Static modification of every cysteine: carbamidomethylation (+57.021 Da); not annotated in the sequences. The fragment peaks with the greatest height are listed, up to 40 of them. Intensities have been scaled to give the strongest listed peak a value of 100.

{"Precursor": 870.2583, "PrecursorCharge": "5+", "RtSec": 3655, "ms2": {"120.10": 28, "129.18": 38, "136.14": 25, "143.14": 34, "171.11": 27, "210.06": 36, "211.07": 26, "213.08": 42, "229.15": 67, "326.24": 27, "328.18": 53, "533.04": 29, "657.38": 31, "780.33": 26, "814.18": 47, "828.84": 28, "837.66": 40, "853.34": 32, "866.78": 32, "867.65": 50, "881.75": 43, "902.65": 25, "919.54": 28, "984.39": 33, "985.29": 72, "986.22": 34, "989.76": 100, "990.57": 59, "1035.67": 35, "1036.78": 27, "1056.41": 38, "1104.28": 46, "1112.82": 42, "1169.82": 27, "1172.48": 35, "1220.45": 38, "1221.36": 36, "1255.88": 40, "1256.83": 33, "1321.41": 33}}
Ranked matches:
#1 NNVVSVNKEPVAEPDIMATN[+0.9840]GVVHVITNVLQPPANRPQER	unlikely, 30%
#2 NNVVSVNKEPVAEPDIMATNGVVHVITNVLQPPANRPQER as its M+1 isotope	unlikely, 25%
#3 NNVVSVNKEPVAEPDIMATNGVVHVITNVLQ[+0.9840]PPANRPQER	unlikely, 5%
#4 NNVVSVNKEPVAEPDIMATNGVVHVITNVLQPPANRPQ[+0.9840]ER	unlikely, 5%
Labelled peaks, taking the likeliest candidate:
985.29: y17^2
229.15: b2
328.18: b3
814.18: y22^3
881.75: y24^3
1112.82: y20^2
1220.45: y22^2
984.39: b9
866.78: p-H2O^5
533.04: y9^2
1169.82: y21^2

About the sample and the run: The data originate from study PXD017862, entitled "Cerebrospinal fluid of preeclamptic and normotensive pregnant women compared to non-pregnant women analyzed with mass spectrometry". The sample under study is from Homo sapiens. Recorded for this sample: material: cerebrospinal fluid. Enzyme used for proteolysis: trypsin. Spectra were recorded on Orbitrap Fusion Lumos using HCD fragmentation. The fragment scans are low resolution (about ±0.5 m/z).